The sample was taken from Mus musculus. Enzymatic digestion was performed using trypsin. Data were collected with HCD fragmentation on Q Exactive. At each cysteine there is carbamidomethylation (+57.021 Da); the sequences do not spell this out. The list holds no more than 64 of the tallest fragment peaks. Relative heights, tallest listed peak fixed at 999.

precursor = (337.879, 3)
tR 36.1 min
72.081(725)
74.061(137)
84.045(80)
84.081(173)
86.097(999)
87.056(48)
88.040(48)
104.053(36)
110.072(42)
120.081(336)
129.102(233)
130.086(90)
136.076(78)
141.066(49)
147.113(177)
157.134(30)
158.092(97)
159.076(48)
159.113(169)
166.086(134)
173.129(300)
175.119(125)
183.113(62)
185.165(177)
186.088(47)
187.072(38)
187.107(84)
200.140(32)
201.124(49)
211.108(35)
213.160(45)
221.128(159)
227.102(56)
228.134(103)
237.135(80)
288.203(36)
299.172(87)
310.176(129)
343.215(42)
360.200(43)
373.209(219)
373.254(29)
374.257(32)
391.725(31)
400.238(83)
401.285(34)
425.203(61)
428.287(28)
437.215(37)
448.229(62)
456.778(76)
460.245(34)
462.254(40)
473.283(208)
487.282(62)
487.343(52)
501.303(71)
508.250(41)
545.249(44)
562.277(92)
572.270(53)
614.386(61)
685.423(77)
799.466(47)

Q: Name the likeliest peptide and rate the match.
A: VLNALKPEK
Match confidence: 99%

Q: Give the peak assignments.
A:
72.081 immonium V
74.061 y1^2+
84.045 immonium E-18
84.081 immonium K-17
86.097 immonium L/I
87.056 immonium N
129.102 y1-18
130.086 y1-17
147.113 y1
158.092 internal-NA-28
185.165 a2
186.088 internal-NA
187.107 y3^2+
200.140 internal-LN-28
213.160 b2
227.102 internal-PE
228.134 internal-LN
299.172 internal-LNA
310.176 b3-17
343.215 y6^2+
373.209 y3
391.725 y7-17^2+
400.238 y7^2+
456.778 y8^2+
501.303 y4
614.386 y5
685.423 y6
799.466 y7

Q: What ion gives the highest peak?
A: The peak at m/z 86.097 is the ion immonium L/I, which here means the immonium ion of leucine or isoleucine.

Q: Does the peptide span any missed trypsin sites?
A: None were missed.

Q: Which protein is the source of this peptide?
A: Monofunctional C1-tetrahydrofolate synthase, mitochondrial (Mthfd1l, Q3V3R1), residues 168 to 176.

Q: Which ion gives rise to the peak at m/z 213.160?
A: The ion b2 accounts for m/z 213.160: the first 2 residues (VL), charge 1+.